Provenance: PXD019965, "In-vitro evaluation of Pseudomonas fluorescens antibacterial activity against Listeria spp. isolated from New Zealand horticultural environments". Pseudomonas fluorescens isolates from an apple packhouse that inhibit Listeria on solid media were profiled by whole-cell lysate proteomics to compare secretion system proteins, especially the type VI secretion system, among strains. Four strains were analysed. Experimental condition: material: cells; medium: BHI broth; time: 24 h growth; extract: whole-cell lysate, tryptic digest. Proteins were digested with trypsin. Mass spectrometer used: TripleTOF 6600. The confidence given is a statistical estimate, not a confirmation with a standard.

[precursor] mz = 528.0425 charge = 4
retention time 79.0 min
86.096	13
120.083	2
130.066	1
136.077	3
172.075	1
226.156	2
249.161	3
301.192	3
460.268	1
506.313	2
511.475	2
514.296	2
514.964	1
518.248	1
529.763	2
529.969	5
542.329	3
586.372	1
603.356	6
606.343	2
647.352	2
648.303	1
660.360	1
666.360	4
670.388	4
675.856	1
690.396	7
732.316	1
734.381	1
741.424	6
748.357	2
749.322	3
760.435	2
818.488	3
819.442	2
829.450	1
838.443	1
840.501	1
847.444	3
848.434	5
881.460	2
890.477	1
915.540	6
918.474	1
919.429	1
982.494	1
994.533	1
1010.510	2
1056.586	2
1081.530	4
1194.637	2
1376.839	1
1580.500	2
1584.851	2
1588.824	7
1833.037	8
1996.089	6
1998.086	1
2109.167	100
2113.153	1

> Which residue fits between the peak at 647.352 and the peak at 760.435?
The peaks are 113.083 apart, matching leucine or isoleucine (L/I) with residue mass 113.084.

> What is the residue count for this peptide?
The peptide is 18 residues long.

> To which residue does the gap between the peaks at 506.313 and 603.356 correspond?
The interval measures 97.043 and matches proline (P), residue mass 97.053.

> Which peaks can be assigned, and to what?
506.313,y4
603.356,y5
690.396,y6
818.488,y7
915.540,y8
1833.037,y16
1996.089,y17
647.352,b5
760.435,b6
994.533,b8
1194.637,b10
666.360,y12-H2O++
829.450,b7-H2O
249.161,a2
86.096,imm L/I
120.083,imm F
136.077,imm Y

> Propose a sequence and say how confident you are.
IYVRDLSFEAPKSPAIFR 99%

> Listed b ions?
b5, b6, b8 and b10.

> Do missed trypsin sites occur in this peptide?
2: after R4 and K12.

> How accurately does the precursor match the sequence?
We calculate m/z 528.0427, so the error is -0.5 ppm.

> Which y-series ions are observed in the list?
y4, y5, y6, y7, y8, y16 and y17.